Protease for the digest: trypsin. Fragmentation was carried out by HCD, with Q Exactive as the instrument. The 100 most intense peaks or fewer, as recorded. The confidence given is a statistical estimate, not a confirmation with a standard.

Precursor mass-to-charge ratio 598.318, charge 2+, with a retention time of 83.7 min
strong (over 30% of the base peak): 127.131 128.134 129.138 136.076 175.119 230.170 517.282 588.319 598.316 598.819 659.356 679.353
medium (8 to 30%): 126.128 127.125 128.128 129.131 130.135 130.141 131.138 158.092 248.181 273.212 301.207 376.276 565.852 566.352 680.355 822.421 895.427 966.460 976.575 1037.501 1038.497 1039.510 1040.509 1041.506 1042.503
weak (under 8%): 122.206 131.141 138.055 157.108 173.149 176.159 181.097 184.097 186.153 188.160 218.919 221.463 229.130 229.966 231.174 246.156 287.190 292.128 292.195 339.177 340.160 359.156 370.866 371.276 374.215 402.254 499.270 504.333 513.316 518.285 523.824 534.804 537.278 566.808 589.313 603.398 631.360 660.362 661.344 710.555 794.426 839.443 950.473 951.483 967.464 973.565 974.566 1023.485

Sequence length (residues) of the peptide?
9 residues long.

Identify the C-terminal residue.
Arginine, R.

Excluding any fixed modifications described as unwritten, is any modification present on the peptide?
Yes: a TMT 6/10/11-plex tag on the N-terminus.

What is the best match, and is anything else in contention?
[+229.1629]-ATDAAYQAR (99%)

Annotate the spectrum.
126.128 -> reporter ion | 127.125 -> reporter ion | 127.131 -> reporter ion | 128.128 -> reporter ion | 128.134 -> reporter ion | 129.131 -> reporter ion | 129.138 -> reporter ion | 130.135 -> reporter ion | 130.141 -> reporter ion | 131.138 -> reporter ion | 131.141 -> reporter ion | 136.076 -> immonium Y | 157.108 -> y1-H2O | 158.092 -> y1-NH3 | 175.119 -> y1 | 229.130 -> y2-NH3 | 230.170 -> whole tag | 231.174 -> whole tag iso1 | 246.156 -> y2 | 273.212 -> a1 | 292.128 -> internal YQ | 301.207 -> b1 | 359.156 -> internal TDAA | 374.215 -> y3 | 402.254 -> b2 | 499.270 -> b3-H2O | 517.282 -> b3 | 518.285 -> b3 iso1 | 537.278 -> y4 | 588.319 -> b4 | 589.313 -> precursor-H2O^2 | 598.316 -> precursor^2 | 598.819 -> precursor^2 iso1 | 631.360 -> a5 | 659.356 -> b5 | 660.362 -> b5 iso1 | 679.353 -> y6 | 680.355 -> y6 iso1 | 794.426 -> a6 | 822.421 -> b6 | 895.427 -> y8 | 950.473 -> b7 | 951.483 -> b7 iso1

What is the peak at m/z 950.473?
Assignment for m/z 950.473: b7, i.e. the first 7 residues (ATDAAYQ), charge 1+.

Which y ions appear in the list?
y1, y2, y3, y4, y6 and y8.

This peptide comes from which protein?
Bromodomain-containing protein 8 (BRD8, Q9H0E9), residues 162 to 170.